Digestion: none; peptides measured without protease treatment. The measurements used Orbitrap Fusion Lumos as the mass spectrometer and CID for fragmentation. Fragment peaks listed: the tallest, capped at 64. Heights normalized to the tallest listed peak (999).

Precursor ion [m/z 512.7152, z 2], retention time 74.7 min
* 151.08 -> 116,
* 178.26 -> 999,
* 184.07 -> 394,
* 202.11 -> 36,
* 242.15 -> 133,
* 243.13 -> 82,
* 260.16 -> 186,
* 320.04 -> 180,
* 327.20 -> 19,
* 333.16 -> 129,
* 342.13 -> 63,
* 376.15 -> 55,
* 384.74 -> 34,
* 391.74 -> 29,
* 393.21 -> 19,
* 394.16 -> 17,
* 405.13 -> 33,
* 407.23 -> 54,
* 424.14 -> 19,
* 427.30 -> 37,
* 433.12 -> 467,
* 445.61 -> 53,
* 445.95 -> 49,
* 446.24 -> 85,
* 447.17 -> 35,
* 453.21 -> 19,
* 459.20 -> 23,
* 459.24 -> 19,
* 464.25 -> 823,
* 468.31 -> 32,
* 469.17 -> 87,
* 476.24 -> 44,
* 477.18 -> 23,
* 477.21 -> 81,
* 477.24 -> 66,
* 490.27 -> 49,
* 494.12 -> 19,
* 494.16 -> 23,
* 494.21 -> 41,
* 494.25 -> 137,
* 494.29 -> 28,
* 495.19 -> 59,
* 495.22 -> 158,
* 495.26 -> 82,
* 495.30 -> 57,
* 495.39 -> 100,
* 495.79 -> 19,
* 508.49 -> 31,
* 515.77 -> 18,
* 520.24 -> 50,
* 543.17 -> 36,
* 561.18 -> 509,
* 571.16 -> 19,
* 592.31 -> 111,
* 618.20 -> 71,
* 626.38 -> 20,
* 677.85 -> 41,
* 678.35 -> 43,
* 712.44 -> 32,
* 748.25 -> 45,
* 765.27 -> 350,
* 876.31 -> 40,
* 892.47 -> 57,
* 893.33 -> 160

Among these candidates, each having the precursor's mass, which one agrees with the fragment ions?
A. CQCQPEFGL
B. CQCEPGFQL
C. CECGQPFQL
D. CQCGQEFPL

B, which is CQCEPGFQL. How many b and y ions does each candidate match? 1 for A, 7 for B, 5 for C and 1 for D.

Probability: 0.95
Peak labels:
260.16: y2
407.23: y3
464.25: y4
561.18: b5
618.20: b6
765.27: b7
893.33: b8
242.15: y2-H2O
243.13: y2-NH3
446.24: y4-H2O
543.17: b5-H2O
748.25: b7-NH3
876.31: b8-NH3
333.16: int. GFQ